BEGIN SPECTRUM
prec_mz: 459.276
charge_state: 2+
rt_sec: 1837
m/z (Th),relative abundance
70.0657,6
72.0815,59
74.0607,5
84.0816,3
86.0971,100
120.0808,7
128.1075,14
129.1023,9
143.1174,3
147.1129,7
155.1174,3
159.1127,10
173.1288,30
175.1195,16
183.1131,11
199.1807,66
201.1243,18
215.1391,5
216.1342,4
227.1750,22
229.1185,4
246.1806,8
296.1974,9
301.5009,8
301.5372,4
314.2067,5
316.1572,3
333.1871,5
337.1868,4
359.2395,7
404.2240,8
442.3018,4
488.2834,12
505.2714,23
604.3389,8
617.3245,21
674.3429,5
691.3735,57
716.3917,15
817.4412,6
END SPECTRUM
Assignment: LLSVTAGTR, probability 99%
Modifications: none; Theoretical neutral mass: 916.5342 Da; Intensity explained: 64%; Bond coverage: 6 of 8; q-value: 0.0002; Organism: Streptomyces peucetius; Precursor neutral mass: 916.537 Da; Stretches of unproven order: G7-T8
Ion assignments: {"175.12": "y1+ +R", "333.19": "y3+ +GT", "404.22": "y4+ +A", "505.27": "y5+ +T", "604.34": "y6+ +V", "691.37": "y7+ +S", "227.18": "b2+ +LL", "314.21": "b3+ +S", "316.16": "y3-NH3+", "674.34": "y7-NH3+", "337.19": "y7-H2O++", "296.20": "b3-H2O+", "199.18": "a2+", "72.08": "imm V", "74.06": "imm T", "86.10": "imm L/I"}
Likely interfering peptide: VTVEEAIR, charge 2, m/z 458.76; its peaks: b2+ 201.12, y3+ 359.24, y4+ 488.28, y5+ 617.32, y6+ 716.39, y7+ 817.44

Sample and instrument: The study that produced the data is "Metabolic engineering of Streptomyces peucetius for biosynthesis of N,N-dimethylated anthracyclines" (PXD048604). Sampled organism(s): Streptomyces peucetius subsp. caesius. Digested with trypsin. Instrument: Q Exactive HF, HCD.